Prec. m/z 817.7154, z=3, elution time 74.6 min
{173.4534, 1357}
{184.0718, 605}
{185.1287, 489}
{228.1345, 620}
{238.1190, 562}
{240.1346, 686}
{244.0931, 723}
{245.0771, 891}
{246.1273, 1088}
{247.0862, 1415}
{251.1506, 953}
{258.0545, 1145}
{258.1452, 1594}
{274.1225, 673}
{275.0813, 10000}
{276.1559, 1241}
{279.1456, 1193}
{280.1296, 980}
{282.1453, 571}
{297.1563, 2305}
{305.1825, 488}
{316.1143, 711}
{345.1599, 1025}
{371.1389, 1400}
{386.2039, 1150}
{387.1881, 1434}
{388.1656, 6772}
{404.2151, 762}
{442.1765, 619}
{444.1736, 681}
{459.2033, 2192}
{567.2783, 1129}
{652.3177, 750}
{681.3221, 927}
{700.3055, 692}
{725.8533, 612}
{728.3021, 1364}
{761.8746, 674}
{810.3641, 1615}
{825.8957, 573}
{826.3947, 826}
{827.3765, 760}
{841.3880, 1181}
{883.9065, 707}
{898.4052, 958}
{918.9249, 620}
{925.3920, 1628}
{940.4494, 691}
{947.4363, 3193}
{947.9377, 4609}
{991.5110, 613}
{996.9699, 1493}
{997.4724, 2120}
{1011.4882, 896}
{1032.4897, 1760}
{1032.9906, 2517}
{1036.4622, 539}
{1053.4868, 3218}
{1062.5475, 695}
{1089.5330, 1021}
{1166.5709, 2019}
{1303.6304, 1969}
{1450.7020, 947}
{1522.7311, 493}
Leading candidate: NC(cam)LAVGADEAFHIKDENYQEK - 99%
Theoretical neutral mass: 2450.1172 Da | Precursor mass error: +2.9 ppm | Matched intensity: 78% | Backbone bonds with an ion: 16 of 20 | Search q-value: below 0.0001 | Source protein: Electron transfer flavoprotein beta-subunit (FN1534, Q8RIN7) | Location: 74-94 | Order taken from the database: N1-C2, A7-D8, E9-A10, E20-K21
Identified fragments: 275.0813 b2 | 388.1656 b3 | 947.9377 y16^2 13C | 1053.4868 y8 | 947.4363 y16^2 | 1032.9906 y18^2 13C | 459.2033 b4 | 997.4724 y17^2 13C | 1166.5709 y9 | 1303.6304 y10 | 1032.4897 y18^2 | 925.3920 y7 | 810.3641 y6 | 258.1452 y2-H2O | 996.9699 y17^2 | 387.1881 y3-NH3 | 247.0862 a2 | 371.1389 b3-NH3 | 276.1559 y2 | 386.2039 y3-H2O | 258.0545 b2-NH3 | 567.2783 y4 | 246.1273 internal C(cam)L-CO | 345.1599 internal C(cam)LA | 251.1506 internal HI | 1450.7020 y11 | 681.3221 y5 | 245.0771 internal DE | 826.3947 y13^2 13C | 404.2151 y3 | 652.3177 y10^2 | 244.0931 internal EN | 316.1143 internal ADE | 274.1225 internal C(cam)L | 228.1345 internal AVG | 918.9249 y15^2 | 442.1765 b4-NH3 | 725.8533 y11^2 | 825.8957 y13^2 | 1036.4622 y8-NH3 | 185.1287 internal LA

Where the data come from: Sample organism: Fusobacterium nucleatum subsp. nucleatum ATCC 23726. The protease used was trypsin. Instrument: Orbitrap Fusion (fragmentation by HCD).